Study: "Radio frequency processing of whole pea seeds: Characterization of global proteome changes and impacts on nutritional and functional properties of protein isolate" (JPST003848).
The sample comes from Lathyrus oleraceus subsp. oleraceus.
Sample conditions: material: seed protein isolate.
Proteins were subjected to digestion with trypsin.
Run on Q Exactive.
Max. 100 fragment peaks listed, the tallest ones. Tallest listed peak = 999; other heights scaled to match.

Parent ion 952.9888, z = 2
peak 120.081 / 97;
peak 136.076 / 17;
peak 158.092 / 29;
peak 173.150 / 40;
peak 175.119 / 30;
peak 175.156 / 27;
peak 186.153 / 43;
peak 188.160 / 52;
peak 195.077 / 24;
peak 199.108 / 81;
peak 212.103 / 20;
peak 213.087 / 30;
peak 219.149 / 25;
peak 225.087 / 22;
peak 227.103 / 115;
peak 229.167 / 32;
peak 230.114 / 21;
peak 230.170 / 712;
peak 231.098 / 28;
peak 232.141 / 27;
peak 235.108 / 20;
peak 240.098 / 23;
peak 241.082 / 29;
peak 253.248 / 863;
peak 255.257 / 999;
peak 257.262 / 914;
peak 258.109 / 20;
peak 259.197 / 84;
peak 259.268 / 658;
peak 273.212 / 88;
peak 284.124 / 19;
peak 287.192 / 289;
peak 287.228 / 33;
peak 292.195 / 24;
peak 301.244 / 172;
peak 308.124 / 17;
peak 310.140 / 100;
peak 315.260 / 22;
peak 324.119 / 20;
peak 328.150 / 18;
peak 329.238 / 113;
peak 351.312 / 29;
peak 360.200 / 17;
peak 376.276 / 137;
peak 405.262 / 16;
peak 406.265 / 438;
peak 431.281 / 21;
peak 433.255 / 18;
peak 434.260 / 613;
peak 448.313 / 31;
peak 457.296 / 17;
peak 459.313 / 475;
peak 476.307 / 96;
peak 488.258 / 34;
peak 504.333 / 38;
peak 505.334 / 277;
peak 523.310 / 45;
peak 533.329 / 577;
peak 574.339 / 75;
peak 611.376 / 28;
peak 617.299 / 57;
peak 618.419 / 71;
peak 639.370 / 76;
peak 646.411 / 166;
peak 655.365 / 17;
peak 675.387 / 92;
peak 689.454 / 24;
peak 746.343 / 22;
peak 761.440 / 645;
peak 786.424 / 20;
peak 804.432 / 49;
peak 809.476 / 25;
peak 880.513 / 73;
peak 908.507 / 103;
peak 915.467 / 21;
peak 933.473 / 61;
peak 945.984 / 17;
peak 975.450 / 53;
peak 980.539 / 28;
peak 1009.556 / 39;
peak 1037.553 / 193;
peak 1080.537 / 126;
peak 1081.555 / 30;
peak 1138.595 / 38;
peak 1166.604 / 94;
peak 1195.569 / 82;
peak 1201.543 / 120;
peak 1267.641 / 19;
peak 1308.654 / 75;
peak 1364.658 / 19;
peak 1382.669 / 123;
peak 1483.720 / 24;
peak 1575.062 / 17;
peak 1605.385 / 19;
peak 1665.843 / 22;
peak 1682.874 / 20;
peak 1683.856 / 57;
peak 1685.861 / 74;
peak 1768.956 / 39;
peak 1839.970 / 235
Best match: [TMT6plex]-GFVIDFEETDM[Oxidation]K[TMT6plex] (0.99)
PTMs: a TMT 6/10/11-plex tag on the N-terminus, oxidation on M11 and a TMT 6/10/11-plex tag on K12
Chemical formula: C80[13C]8H135N15[15N]2O27S
Monoisotopic mass: 1903.9643 Da
Intensity explained: 49%
Bond coverage: 11 of 11
Species: Pisum sativum
Observed mass: 1903.963 Da
Order taken from the database: none
Fragment annotation: 230.170 tag ion, 761.440 b5, 434.260 b2, 533.329 b3, 459.313 y2-CH4SO, 406.265 a2, 287.192 b1, 505.334 a3, 1037.553 b7, 646.411 b4, 376.276 y1, 1080.537 y7-CH4SO, 1382.669 b10, 908.507 b6, 120.081 immonium F, 1166.604 b8, 675.387 y4-CH4SO, 259.197 a1, 1195.569 y8-CH4SO, 574.339 y3-CH4SO, 1308.654 y9-CH4SO, 880.513 a6, 618.419 a4, 933.473 y6-CH4SO, 804.432 y5-CH4SO, 523.310 y2, 1009.556 a7, 1138.595 a8, 1364.658 b10-H2O, 1267.641 b9